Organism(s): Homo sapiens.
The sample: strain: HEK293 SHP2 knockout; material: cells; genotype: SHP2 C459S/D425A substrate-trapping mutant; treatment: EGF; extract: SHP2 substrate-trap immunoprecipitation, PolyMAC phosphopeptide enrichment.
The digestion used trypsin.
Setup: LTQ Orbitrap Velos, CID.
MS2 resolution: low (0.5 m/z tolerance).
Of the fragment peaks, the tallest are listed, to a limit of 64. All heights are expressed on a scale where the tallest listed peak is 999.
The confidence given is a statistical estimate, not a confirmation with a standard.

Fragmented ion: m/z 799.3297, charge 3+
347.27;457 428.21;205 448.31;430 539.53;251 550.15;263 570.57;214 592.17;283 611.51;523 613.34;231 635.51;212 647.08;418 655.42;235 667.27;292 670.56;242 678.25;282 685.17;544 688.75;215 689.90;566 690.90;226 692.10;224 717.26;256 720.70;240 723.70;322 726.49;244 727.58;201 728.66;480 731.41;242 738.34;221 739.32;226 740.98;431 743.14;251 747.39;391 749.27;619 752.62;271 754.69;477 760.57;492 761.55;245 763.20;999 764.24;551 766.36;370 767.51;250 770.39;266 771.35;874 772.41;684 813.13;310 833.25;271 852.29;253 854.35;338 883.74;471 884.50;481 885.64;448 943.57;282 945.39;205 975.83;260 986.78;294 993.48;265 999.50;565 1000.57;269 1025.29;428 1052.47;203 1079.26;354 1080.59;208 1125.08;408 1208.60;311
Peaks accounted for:
* 347.27 = y3
* 448.31 = y4
* 611.51 = y5
* 740.98 = y12^2
* 749.27 = b7
* 1208.60 = b10
* 655.42 = b11^2
* 813.13 = b14^2
* 1025.29 = b17^2
* 731.41 = b7-H2O
* 689.90 = b12-H2O^2
* 747.39 = b13-H2O^2
* 884.50 = b15-H2O^2
Best hit: TPQASTYS[+79.9663]YETSDLC[+58.0055]YTAEK (prob. 25%); TPQASTY[+79.9663]SYETSDLC[+58.0055]YTAEK (prob. 20%); TPQASTYSY[+79.9663]ETSDLC[+58.0055]YTAEK (prob. 20%); T[+79.9663]PQASTYSYETSDLC[+58.0055]YTAEK (prob. 10%)
Neutral mass: 2394.967 Da